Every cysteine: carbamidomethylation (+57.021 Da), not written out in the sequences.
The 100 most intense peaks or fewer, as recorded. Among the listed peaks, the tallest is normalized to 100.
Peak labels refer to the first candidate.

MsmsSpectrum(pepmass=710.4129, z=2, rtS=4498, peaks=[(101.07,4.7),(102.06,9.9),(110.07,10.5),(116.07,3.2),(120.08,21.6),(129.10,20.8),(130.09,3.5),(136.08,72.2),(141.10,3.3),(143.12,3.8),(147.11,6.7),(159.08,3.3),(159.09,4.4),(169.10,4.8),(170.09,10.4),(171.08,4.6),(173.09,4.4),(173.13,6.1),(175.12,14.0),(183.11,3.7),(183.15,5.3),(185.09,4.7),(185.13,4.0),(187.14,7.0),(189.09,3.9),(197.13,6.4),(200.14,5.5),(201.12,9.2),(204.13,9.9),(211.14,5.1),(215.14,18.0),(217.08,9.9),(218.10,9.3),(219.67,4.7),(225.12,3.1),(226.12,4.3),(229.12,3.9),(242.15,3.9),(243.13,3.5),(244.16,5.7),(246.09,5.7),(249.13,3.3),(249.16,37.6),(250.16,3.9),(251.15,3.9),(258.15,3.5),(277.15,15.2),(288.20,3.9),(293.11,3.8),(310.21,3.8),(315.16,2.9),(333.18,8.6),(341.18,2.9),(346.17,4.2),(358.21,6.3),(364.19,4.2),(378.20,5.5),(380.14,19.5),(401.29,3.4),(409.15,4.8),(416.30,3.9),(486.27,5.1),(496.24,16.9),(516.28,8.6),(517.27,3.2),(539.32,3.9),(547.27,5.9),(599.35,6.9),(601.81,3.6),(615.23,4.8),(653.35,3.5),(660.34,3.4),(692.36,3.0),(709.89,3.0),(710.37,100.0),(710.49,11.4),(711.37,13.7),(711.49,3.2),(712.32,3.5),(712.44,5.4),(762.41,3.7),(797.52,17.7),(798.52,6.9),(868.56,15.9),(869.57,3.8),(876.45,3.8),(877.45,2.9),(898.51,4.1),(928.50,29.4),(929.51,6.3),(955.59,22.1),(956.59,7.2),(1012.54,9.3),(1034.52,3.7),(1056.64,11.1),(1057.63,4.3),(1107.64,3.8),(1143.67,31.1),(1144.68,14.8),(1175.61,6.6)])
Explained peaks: 175.12 [y1 +R], 288.20 [y2 +L], 401.29 [y3 +L], 797.52 [y7], 868.56 [y8 +A], 955.59 [y9 +S], 1056.64 [y10 +T], 1143.67 [y11 +S], 277.15 [b2 +LY], 364.19 [b3 +S], 346.17 [b3-18], 249.16 [a2], 310.21 [int(PLV)], 136.08 [imm. Y], 250.16 [a2+i], 798.52 [y7+i], 869.57 [y8+i], 956.59 [y9+i], 1144.68 [y11+i]
Proposed sequence: LYSTSASPLVLLR - 99%
Modifications: none
Formula: C65H110N16O19
Monoisotopic mass: 1418.8133 Da
Precursor mass error: -1.5 ppm
Intensity explained: 32%
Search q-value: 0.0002
Protein match: Ubiquinone biosynthesis monooxygenase COQ6, mitochondrial (COQ6, Q9Y2Z9)
Residues: 433-445
Species: Homo sapiens
Precursor neutral mass: 1418.811 Da
Probable second peptide in the scan: NMYNWLLQNPK (2+), giving 147.11 [y1], 244.16 [y2], 246.09 [b2], 358.21 [y3], 409.15 [b3], 486.27 [y4], 599.35 [y5], 712.44 [y6], 898.51 [y7]

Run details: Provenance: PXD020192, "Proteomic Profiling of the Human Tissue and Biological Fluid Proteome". The biological material was derived from Homo sapiens. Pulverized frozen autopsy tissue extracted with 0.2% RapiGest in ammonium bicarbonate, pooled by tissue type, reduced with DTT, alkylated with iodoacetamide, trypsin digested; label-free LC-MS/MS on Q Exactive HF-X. Sample details: material: frontal cortex; clinical group: normal. Proteins were proteolysed with trypsin. Ions fragmented via HCD.